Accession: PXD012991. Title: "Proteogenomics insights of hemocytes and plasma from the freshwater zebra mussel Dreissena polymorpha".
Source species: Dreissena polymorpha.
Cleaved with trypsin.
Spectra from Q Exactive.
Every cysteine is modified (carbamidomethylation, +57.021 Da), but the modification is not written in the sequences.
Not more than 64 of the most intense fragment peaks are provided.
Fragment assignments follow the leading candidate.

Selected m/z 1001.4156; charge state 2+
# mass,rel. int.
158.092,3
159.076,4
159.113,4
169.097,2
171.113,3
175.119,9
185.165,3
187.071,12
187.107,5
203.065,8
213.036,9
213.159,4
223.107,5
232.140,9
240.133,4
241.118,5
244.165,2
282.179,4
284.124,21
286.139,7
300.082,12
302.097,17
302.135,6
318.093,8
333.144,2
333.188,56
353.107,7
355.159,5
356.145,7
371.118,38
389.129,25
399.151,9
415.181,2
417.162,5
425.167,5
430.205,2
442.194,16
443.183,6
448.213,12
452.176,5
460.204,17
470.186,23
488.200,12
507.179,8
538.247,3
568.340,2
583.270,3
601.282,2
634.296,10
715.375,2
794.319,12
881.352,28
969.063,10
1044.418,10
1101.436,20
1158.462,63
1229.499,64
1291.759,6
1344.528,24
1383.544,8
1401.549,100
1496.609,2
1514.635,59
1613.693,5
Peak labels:
175.119: y1 +R
232.140: y2 +G
333.188: y3 +T
448.213: y4 +D
634.296: y5 +W
794.319: y6 +C
881.352: y7 +S
1044.418: y8 +Y
1101.436: y9 +G
1158.462: y10 +G
1229.499: y11 +A
1344.528: y12 +D
1401.549: y13 +G
1514.635: y14 +L
1613.693: y15 +V
187.071: b2 +AD
302.097: b3 +D
389.129: b4 +S
488.200: b5 +V
601.282: b6 +L
158.092: y1-NH3
430.205: y4-H2O
1383.544: y13-H2O
1496.609: y14-H2O
371.118: b4-H2O
470.186: b5-H2O
583.270: b6-H2O
159.076: a2
460.204: a5
159.113: SV-CO internal
169.097: SV-H2O internal
171.113: LG internal
185.165: VL-CO internal
187.107: SV internal
203.065: DS internal
213.159: VL internal
284.124: DSV-H2O internal
286.139: LGD internal
300.082: DDS-H2O internal
302.135: DSV internal
318.093: DDS internal
417.162: DDSV internal
Sequence: ADDSVLGDAGGYSCWDTGR (confidence 0.99)
PTMs: only the fixed ones; Calculated monoisotopic mass: 2000.8170 Da; Precursor mass error: -0.2 ppm; Matched intensity: 86%; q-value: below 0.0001; Protein: Arginine kinase (DPMN_045310, A0A9D4I1A3)